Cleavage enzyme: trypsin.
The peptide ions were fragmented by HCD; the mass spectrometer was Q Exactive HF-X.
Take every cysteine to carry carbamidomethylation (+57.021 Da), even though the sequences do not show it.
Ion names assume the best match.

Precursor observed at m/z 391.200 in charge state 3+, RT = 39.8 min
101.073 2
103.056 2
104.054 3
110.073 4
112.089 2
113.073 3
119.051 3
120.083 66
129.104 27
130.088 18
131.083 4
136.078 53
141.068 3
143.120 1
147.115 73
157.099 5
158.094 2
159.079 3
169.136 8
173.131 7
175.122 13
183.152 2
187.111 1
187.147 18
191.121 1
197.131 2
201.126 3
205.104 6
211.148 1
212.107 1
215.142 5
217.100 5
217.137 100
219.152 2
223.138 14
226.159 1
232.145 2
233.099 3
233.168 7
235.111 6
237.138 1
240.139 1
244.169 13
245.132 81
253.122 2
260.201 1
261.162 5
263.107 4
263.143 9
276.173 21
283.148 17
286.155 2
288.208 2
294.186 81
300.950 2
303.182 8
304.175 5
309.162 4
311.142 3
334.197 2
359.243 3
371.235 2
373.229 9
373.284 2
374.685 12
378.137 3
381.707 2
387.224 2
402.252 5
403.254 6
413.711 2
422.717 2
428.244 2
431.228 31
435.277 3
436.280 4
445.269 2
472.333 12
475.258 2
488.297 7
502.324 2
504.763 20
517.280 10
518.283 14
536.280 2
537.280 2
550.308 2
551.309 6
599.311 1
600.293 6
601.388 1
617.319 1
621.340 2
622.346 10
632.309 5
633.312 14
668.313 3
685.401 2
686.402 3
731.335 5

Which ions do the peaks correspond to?
175.122,y1+ +R
445.269,y3+ +NR
223.138,y3++
617.319,y5+ +GD
309.162,y5++
374.685,y6++ +M
431.228,y7++ +L
504.763,y8++ +F
311.142,b2+ +YF
158.094,y1-NH3+
428.244,y3-NH3+
599.311,y5-H2O+
600.293,y5-NH3+
731.335,y6-NH3+
422.717,y7-NH3++
283.148,a2+
104.054,immonium M
112.089,immonium R-NH3
120.083,immonium F
136.078,immonium Y

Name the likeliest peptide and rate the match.
YFLMGDNRR
Confidence: 99%

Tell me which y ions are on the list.
y1, y3, y5, y6, y7 and y8.

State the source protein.
Signal peptidase I (lepB, A0A1D2KW30, Brochothrix thermosphacta), residues 132 to 140.

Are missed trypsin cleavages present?
The enzyme failed to cut after R8, giving a count of 1.

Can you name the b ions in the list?
b2.